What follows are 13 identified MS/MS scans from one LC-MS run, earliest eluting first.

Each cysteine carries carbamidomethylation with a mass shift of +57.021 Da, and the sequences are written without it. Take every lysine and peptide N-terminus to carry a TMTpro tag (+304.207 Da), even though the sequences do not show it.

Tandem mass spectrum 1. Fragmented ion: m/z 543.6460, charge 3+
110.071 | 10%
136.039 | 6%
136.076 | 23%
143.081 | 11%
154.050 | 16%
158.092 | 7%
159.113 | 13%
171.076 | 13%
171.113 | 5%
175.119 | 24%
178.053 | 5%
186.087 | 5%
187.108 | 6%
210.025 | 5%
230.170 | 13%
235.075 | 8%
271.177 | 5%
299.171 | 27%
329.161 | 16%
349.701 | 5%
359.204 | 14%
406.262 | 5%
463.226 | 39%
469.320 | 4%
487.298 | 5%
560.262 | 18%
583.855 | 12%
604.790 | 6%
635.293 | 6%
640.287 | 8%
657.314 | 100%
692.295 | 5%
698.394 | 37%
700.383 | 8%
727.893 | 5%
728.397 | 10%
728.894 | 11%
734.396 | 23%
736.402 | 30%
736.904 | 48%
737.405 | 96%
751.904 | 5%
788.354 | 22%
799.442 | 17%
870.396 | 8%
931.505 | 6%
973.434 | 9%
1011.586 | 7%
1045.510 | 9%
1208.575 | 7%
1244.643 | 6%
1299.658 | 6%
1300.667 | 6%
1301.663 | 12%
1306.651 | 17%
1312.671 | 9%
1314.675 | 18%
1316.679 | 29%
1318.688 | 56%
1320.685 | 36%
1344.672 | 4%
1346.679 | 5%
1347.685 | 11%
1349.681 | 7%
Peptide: TVKNDNSSR (high)
Peak labels: y4 = 463.226 | y1 = 175.119 | b5++ = 583.855 | y1-NH3 = 158.092 | b1 = 406.262 | y6 = 692.295 | b3++ = 469.320

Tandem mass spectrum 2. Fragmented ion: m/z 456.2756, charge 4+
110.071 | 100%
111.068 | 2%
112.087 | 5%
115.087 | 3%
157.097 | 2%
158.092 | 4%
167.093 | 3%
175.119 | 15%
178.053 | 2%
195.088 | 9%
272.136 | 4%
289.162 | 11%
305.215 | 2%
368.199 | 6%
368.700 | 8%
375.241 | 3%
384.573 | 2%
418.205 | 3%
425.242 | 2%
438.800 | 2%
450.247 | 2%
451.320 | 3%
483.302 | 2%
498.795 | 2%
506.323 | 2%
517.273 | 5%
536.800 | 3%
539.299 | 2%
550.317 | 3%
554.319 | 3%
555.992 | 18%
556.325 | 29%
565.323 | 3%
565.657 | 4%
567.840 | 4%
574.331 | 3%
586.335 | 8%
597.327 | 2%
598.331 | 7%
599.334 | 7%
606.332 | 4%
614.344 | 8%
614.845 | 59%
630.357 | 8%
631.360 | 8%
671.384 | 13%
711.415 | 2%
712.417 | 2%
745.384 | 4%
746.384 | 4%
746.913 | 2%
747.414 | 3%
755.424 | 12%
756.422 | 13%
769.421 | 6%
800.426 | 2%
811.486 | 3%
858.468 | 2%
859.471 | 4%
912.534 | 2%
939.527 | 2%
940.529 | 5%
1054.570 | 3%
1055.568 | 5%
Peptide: RKEEPGGLATR (high)
Peak labels: y6-H2O = 556.325 | y1 = 175.119 | y7 = 671.384 | imm(R-NH3) = 112.087 | y1-NH3 = 158.092 | b4-NH3++ = 567.840 | y6 = 574.331 | b4+++ = 384.573 | cleaved tag = 305.215 | y8 = 800.426 | b2-NH3++ = 438.800

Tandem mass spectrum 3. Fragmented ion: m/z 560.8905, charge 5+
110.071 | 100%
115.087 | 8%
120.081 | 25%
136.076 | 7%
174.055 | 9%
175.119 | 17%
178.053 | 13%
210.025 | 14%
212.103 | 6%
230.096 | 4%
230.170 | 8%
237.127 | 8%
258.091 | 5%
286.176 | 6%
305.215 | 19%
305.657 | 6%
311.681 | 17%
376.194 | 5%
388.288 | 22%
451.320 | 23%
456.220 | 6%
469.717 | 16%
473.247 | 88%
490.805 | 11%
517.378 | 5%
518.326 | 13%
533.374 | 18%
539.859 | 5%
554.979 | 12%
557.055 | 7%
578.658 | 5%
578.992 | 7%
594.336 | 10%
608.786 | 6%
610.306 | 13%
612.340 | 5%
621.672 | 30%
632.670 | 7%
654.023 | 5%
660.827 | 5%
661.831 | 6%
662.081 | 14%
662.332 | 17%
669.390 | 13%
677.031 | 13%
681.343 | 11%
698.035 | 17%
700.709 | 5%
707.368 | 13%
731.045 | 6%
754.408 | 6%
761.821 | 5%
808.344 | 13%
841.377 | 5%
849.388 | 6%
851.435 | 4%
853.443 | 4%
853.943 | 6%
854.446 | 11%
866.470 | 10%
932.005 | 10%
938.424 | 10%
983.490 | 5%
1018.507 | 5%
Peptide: NKEWRPQDAEPCAHPNSR (very high)
Peak labels: imm(H) = 110.071 | y4 = 473.247 | b10+++ = 621.672 | cleaved tag = 305.215 | y1 = 175.119 | y8++ = 469.717 | b12+++ = 707.368 | y5 = 610.306 | b8+++ = 554.979 | b3++ = 490.805 | y6 = 681.343 | b10++ = 932.005 | y8 = 938.424 | y4++ = 237.127 | b9+++ 13C = 578.992 | y4-NH3 = 456.220 | PN internal = 212.103 | y5++ = 305.657 | b13+++ = 731.045 | b9+++ = 578.658 | y7 = 841.377 | b11+++ = 654.023 | PC internal = 258.091 | y3 = 376.194 | PC-CO internal = 230.096

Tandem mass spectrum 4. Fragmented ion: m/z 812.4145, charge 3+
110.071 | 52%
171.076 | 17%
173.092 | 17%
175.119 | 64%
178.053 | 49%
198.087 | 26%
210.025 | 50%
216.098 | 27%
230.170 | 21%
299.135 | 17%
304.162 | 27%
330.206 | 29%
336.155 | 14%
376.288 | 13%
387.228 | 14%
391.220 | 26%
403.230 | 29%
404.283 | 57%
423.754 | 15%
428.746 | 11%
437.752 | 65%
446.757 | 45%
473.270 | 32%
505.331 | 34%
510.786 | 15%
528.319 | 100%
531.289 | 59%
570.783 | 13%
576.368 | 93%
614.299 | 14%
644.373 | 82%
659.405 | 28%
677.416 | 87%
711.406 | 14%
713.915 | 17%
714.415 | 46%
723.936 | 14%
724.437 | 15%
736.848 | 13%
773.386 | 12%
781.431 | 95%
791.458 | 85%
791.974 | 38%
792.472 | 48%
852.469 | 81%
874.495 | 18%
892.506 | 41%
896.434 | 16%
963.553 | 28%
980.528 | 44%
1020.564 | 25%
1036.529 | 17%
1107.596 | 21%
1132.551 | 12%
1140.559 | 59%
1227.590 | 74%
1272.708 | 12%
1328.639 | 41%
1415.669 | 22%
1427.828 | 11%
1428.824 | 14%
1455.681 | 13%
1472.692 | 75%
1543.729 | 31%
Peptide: VTATNTAGSTSCQAHLQVER (very high)
Peak labels: y6 = 781.431 | b3 = 576.368 | b4 = 677.416 | b5 = 791.458 | y5 = 644.373 | y7 = 852.469 | y13 = 1472.692 | y10 = 1227.590 | y1 = 175.119 | y4 = 531.289 | y9 = 1140.559 | b1 = 404.283 | imm(H) = 110.071 | y8 = 980.528 | b6 = 892.506 | y11 = 1328.639 | b2 = 505.331 | y14 = 1543.729 | y3 = 403.230 | b4-H2O = 659.405 | y2 = 304.162 | TN internal = 216.098 | y6++ = 391.220 | TN-H2O internal = 198.087 | b8 = 1020.564 | y12 = 1415.669 | b9 = 1107.596 | b6-H2O = 874.495 | TA internal = 173.092 | b15++ = 896.434 | y10++ = 614.299 | y13++ = 736.848 | a1 = 376.288 | y9++ = 570.783

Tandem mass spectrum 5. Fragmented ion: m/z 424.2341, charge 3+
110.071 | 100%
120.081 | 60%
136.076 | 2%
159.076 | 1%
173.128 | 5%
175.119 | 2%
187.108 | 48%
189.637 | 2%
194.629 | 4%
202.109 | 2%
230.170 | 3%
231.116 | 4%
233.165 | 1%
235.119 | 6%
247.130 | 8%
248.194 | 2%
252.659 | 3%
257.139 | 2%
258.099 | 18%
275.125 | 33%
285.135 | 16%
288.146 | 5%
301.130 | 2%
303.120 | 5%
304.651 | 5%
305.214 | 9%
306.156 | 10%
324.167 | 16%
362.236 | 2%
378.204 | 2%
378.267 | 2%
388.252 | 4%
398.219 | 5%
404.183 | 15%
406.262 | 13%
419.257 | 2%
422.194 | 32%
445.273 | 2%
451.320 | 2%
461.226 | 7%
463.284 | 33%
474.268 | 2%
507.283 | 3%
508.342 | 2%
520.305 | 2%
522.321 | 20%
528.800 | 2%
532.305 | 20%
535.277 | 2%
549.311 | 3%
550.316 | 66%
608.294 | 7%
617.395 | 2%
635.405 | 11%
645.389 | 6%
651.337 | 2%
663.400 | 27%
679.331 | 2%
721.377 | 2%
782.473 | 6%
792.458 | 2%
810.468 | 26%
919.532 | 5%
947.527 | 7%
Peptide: TGSLFHHPA (very high)
Peak labels: imm(H) = 110.071 | b3 = 550.316 | imm(F) = 120.081 | y2 = 187.108 | b2 = 463.284 | HH internal = 275.125 | FHH internal = 422.194 | b4 = 663.400 | b5 = 810.468 | b3-H2O = 532.305 | a3 = 522.321 | FH internal = 285.135 | y3 = 324.167 | b1 = 406.262 | a4 = 635.405 | y3-H2O = 306.156 | cleaved tag = 305.214 | HH-CO internal = 247.130 | b6 = 947.527 | y5 = 608.294 | y4 = 461.226 | b4-H2O = 645.389 | HP internal = 235.119 | a5 = 782.473 | a6 = 919.532 | y5++ = 304.651 | LFH internal = 398.219 | y4++ = 231.116 | LFHH internal = 535.277 | b2-H2O = 445.273 | a1 = 378.267 | b5-H2O = 792.458 | b6++ = 474.268 | FH-CO internal = 257.139 | y6 = 721.377

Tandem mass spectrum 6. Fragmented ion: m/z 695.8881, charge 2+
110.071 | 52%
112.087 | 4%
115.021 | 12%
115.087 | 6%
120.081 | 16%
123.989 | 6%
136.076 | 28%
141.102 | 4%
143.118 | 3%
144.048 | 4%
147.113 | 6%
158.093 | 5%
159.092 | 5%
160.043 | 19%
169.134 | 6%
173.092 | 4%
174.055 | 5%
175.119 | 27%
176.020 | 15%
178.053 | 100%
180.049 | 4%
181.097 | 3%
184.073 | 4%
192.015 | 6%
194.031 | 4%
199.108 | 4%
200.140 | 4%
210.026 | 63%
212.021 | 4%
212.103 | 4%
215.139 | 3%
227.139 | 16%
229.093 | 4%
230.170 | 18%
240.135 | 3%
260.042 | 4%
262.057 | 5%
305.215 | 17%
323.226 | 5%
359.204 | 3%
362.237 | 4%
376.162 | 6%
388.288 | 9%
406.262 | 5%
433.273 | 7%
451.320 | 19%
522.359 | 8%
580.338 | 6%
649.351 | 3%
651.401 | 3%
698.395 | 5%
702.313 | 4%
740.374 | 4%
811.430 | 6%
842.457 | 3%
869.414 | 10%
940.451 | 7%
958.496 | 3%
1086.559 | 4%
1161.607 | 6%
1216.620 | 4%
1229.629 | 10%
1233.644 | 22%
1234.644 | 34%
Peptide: GAFCEAK (high)
Peak labels: y1 = 451.320 | cleaved tag = 305.215 | imm(F) = 120.081 | b5 = 869.414 | y2 = 522.359 | b2 = 433.273 | b6 = 940.451 | b3 = 580.338 | y4 = 811.430 | b4 = 740.374 | b1 = 362.237 | y5 = 958.496 | y3 = 651.401

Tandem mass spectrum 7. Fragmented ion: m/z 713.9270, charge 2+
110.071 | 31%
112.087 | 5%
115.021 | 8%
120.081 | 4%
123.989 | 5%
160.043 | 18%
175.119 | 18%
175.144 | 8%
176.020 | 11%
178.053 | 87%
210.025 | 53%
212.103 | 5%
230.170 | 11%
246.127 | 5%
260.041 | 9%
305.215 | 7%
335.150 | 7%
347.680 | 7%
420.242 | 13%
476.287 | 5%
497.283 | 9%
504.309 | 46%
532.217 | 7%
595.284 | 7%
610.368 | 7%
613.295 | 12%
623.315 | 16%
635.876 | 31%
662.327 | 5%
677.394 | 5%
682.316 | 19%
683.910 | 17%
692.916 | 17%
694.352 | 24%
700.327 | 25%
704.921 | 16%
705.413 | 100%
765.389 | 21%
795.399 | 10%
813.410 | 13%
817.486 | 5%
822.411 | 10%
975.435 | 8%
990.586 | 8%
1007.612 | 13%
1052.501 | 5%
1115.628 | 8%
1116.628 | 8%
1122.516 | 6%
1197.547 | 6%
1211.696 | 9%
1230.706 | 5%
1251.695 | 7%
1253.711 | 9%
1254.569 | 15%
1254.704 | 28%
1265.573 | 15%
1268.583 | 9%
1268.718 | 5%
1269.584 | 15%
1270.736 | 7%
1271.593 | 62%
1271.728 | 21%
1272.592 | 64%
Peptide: DLAGRLPAGPR (high)
Peak labels: p-NH3++ = 705.413 | y10++ = 504.309 | y1 = 175.119 | p-H2O++ = 704.921 | y10 = 1007.612 | b1 = 420.242 | y5 = 497.283 | y10-NH3 = 990.586 | cleaved tag = 305.215 | y6 = 610.368 | b5 = 817.486 | imm(R-NH3) = 112.087

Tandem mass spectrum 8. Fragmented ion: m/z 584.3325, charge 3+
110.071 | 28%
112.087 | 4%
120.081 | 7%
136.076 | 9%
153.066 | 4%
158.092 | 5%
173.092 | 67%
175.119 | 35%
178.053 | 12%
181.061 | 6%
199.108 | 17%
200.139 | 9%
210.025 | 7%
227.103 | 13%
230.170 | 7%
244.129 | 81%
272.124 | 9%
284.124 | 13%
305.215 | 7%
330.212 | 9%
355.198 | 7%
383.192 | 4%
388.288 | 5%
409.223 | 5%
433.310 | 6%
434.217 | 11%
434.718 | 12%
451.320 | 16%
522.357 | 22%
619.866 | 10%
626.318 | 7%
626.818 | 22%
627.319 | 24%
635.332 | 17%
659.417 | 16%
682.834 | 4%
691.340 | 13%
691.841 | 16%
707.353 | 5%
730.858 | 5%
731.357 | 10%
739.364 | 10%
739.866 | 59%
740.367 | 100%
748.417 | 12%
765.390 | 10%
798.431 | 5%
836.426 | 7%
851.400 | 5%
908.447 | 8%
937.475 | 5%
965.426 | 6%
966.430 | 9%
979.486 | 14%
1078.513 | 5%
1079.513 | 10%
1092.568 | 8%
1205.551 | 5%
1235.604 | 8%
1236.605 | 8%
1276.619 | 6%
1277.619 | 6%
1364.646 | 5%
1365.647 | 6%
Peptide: DTNLCAIHAK (very high)
Peak labels: imm(H) = 110.071 | y2 = 522.357 | b3 = 635.332 | y1 = 451.320 | y3 = 659.417 | b6 = 979.486 | b4 = 748.417 | y3++ = 330.212 | b5 = 908.447 | b7 = 1092.568 | cleaved tag = 305.215 | y1-H2O = 433.310

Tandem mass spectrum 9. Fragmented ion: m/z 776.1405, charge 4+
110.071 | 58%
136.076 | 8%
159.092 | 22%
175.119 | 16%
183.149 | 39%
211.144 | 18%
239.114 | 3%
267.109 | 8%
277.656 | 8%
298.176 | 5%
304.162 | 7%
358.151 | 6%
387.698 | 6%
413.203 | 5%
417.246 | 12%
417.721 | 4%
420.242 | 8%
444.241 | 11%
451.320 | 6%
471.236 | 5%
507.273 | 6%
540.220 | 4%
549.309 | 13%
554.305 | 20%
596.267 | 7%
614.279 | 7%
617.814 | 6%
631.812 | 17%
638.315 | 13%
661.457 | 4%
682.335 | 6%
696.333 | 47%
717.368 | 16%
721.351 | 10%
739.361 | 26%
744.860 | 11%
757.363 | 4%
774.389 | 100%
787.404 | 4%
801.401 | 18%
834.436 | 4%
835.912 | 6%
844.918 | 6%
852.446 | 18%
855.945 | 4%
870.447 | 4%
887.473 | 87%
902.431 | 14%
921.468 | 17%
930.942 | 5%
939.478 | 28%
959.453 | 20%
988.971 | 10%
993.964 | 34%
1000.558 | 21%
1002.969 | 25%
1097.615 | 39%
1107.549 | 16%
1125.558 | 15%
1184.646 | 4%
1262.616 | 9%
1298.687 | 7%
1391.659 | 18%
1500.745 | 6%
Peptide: DSMTISWHEPLSDGGSPILGYHIER (very high)
Peak labels: y6 = 774.389 | y7 = 887.473 | imm(H) = 110.071 | b9++ = 696.333 | y9 = 1097.615 | PL-CO internal = 183.149 | b16-H2O++ = 993.964 | b6 = 939.478 | b4 = 739.361 | b16++ = 1002.969 | imm(W) = 159.092 | y8 = 1000.558 | b15++ = 959.453 | y4 = 554.305 | b11++ = 801.401 | PL internal = 211.144 | b9 = 1391.659 | b5 = 852.446 | b6-H2O = 921.468 | b8++ = 631.812 | y5 = 717.368 | y1 = 175.119 | b7-H2O = 1107.549 | b7 = 1125.558 | b13++ = 902.431 | b3 = 638.315 | y9++ = 549.309 | y3 = 417.246 | y7++ = 444.241 | b10++ = 744.860 | b4-H2O = 721.351 | b8 = 1262.616 | y4++ = 277.656 | HE internal = 267.109 | imm(Y) = 136.076 | b1 = 420.242 | y2 = 304.162 | y12 = 1298.687 | y14 = 1500.745 | b12-H2O++ = 835.912 | y6++ = 387.698 | b2 = 507.273 | GYH internal = 358.151 | b12++ = 844.918 | PLSD internal = 413.203 | PLS internal = 298.176 | LGYH internal = 471.236 | b14++ = 930.942 | b5-H2O = 834.436 | SWHE internal = 540.220 | y16++ = 855.945 | y7-NH3 = 870.447 | y6-NH3 = 757.363 | y10 = 1184.646 | HE-CO internal = 239.114

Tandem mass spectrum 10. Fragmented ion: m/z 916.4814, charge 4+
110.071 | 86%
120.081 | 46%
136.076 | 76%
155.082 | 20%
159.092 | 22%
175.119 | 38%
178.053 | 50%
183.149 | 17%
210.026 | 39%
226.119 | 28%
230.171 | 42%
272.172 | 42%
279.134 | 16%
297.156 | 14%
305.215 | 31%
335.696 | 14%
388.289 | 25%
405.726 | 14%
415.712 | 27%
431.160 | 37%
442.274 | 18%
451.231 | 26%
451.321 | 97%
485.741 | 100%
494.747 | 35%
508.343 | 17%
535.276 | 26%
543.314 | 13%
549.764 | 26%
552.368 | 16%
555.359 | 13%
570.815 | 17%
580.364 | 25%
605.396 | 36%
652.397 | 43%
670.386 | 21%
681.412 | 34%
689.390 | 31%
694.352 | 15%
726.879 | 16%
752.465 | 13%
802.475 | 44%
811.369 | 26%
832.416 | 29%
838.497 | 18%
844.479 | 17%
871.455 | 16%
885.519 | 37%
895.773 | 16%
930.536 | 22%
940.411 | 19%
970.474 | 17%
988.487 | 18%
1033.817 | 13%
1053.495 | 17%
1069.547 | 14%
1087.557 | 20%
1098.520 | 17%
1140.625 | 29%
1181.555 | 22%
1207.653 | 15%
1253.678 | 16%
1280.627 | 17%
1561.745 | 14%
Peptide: HIDCASVYGNETEIGEALKESVGSGK (high)
Peak labels: b6-H2O++ = 485.741 | y1 = 451.321 | imm(H) = 110.071 | imm(Y) = 136.076 | y4 = 652.397 | y12++ = 885.519 | b6++ = 494.747 | cleaved tag = 305.215 | b4++ = 415.712 | b5++ = 451.231 | b7-H2O++ = 535.276 | b3 = 670.386 | b7 = 1087.557 | b6 = 988.487 | y6 = 838.497 | b1 = 442.274 | b6-H2O = 970.474 | y2 = 508.343 | b7-H2O = 1069.547 | b3++ = 335.696 | b2 = 555.359

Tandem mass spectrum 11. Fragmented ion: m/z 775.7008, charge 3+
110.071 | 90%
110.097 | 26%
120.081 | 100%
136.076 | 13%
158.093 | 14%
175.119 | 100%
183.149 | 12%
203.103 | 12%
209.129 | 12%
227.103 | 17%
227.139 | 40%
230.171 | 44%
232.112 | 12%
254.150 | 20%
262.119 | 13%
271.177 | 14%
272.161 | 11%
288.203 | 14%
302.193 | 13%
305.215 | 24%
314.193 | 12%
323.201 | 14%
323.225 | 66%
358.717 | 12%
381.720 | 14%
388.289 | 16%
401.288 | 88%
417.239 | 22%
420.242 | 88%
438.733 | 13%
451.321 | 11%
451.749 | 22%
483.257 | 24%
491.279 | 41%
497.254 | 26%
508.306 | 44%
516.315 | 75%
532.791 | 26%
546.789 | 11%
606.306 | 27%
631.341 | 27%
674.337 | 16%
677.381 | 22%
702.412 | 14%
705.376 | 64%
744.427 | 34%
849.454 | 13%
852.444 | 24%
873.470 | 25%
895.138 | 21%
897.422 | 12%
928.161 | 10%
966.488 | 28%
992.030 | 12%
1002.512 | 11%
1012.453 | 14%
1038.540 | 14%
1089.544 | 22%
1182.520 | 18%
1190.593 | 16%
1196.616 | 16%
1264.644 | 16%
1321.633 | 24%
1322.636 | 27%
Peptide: EDGVFNISM[Oxidation]DNTCSLFR (high)
Peak labels: y1 = 175.119 | imm(F) = 120.081 | b4 = 705.376 | b6 = 966.488 | b3 = 606.306 | b5 = 852.444 | cleaved tag = 305.215 | a4 = 677.381 | y10-CH4SO = 1182.520 | y8 = 1012.453 | y1-NH3 = 158.093 | y7 = 897.422

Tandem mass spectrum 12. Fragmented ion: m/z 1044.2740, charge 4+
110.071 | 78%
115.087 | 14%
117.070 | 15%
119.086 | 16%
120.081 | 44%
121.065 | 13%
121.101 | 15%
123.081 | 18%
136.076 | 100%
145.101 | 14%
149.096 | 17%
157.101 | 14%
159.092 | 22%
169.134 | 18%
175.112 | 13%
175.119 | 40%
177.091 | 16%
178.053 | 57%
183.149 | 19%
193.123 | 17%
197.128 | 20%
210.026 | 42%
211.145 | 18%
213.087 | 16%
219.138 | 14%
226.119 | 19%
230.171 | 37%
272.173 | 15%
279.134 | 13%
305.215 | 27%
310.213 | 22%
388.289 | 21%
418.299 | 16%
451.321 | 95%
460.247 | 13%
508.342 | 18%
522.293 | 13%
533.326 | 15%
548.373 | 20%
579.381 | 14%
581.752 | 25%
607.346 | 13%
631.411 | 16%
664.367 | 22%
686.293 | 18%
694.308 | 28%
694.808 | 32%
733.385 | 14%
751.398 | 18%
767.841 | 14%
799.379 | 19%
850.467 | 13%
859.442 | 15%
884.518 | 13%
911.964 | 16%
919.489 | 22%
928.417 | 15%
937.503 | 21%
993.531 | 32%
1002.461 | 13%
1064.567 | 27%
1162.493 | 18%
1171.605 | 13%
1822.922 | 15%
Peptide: AHMEDNCPQFLAPDPLVIPMNHETEVTFQGK (high)
Peak labels: y1 = 451.321 | imm(H) = 110.071 | imm(F) = 120.081 | b9++ 13C = 694.808 | b9++ = 694.308 | cleaved tag = 305.215 | b7++ = 581.752 | PLV internal = 310.213 | b7 = 1162.493 | y2 = 508.342 | b10++ = 767.841 | PDPLV internal = 522.293 | y5 = 884.518 | b6 = 1002.461 | y18-NH3++ = 1171.605 | y8++ = 607.346

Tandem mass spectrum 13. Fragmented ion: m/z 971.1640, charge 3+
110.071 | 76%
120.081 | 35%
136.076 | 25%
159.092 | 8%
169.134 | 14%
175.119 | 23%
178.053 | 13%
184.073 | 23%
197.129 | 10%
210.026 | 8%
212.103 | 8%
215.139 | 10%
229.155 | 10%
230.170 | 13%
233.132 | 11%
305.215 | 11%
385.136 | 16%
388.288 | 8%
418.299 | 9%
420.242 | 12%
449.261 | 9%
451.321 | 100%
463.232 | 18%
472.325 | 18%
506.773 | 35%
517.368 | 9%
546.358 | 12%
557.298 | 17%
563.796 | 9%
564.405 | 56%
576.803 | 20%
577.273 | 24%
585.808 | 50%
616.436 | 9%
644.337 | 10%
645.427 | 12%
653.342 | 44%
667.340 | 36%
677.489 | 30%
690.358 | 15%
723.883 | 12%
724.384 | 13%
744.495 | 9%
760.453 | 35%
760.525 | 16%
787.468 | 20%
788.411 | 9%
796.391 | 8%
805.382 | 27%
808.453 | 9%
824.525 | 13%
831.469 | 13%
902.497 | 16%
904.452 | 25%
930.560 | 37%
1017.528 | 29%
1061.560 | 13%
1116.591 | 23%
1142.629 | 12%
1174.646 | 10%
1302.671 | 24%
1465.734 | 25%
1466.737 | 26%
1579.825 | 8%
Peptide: GLAVDHDTGYIYWVDDSLDIIAR (very high)
Peak labels: imm(H) = 110.071 | b9++ = 585.808 | b10++ = 667.340 | b5 = 760.453 | b7++ = 506.773 | y9 = 1017.528 | y12 13C = 1466.737 | y12 = 1465.734 | imm(Y) = 136.076 | y11 = 1302.671 | y10 = 1116.591 | y1 = 175.119 | y7 = 787.468 | b9-H2O++ = 576.803 | IYW internal = 463.232 | y4 = 472.325 | b8++ = 557.298 | y8 = 902.497 | b11++ 13C = 724.384 | b4 = 645.427 | b11++ = 723.883 | b3 = 546.358 | cleaved tag = 305.215 | b6++ = 449.261 | imm(W) = 159.092

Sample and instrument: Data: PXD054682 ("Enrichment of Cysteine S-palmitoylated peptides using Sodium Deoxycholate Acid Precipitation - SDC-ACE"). The study covers Acyrthosiphon pisum and Mus musculus. Recorded for this sample: material: tissue membrane protein fraction (pooled TMT mix of six tissues); tmt channels: kidney, heart, brain, liver, brown adipose tissue, white adipose tissue (2 replicates each), tissue mixture; extract: SDC-ACE enriched de-palmitoylated peptides; method: TMTpro labelling, high pH RP fractionation, Orbitrap Exploris 480, HCD; fraction: high pH fraction 05. The peptides result from digestion with trypsin. The experiment used HCD for fragmentation.